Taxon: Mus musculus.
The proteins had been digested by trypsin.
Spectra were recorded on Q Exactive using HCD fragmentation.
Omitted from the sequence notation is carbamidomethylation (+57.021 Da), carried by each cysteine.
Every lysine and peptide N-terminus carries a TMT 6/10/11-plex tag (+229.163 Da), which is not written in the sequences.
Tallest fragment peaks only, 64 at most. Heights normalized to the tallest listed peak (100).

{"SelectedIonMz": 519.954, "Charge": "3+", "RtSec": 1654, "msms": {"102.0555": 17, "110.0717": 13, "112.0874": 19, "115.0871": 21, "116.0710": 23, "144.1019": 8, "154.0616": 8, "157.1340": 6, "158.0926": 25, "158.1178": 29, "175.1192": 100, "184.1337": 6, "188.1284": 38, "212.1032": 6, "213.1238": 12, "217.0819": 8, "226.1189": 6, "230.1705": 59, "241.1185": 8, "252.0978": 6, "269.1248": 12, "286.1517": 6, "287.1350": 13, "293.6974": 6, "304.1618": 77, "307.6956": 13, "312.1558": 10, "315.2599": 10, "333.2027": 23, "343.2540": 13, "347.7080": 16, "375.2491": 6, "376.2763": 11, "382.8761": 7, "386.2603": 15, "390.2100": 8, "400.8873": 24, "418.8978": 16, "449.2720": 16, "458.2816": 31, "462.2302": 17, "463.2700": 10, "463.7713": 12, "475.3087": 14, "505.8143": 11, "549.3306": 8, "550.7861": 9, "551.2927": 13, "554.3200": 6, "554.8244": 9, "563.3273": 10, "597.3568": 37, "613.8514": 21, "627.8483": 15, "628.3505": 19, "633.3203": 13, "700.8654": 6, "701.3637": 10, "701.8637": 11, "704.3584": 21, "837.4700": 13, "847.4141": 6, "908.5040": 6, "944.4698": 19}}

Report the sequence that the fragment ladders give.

The precursor appears at m/z 519.954 with charge 3+; its neutral mass is 1556.840 Da.

y series | from C-terminus | start H2O + H+ (19.018):
y1 175.1192: +156.1014 = R
y2 304.1618: +129.0426 = E
y 633.3203: +329.1585 = a gap of unknown composition
y 704.3584: +71.0381 = A
y 847.4141: +143.0557 = E(+14.02)
y 944.4698: +97.0557 = P
From: last y ion; to: whole peptide (MH+); difference: 613.38 = a gap of unknown composition

From the N-terminus, the b series, with one proton (1.007) as its origin:
b1 343.2540: +342.2467 = L/I with the terminal +229.16
b2 458.2816: +115.0276 = D

Between the cleavages of b 458.2816 and y 944.4698, by the precursor mass: 156.10 = R

Putting the steps together: LDRPE[Methyl]A<329.1585>ER. This is not a full sequence. L is written for L/I.

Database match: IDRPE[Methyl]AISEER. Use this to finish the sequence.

329.1585 Da is ISE, whose residues add up to 329.159.
The whole peptide comes to 1556.836 Da, against 1556.840 measured.

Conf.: probable, 90%
Peak assignments:
102.0555: immonium E
112.0874: immonium R-NH3
158.0926: y1-NH3
175.1192: y1
213.1238: internal-PE[Methyl]-CO
217.0819: internal-SE
230.1705: whole tag
241.1185: internal-PE[Methyl]
286.1517: y2-H2O
287.1350: y2-NH3
304.1618: y2
307.6956: b3^2
312.1558: internal-PE[Methyl]A
315.2599: a1
343.2540: b1
347.7080: b4-NH3^2
458.2816: b2
463.2700: b6^2
550.7861: y9^2
554.3200: b8-H2O^2
563.3273: b8^2
597.3568: b3-NH3
627.8483: b9^2
628.3505: b9^2 iso1
633.3203: y5
704.3584: y6
837.4700: b5-NH3
847.4141: y7
908.5040: b6-NH3
944.4698: y8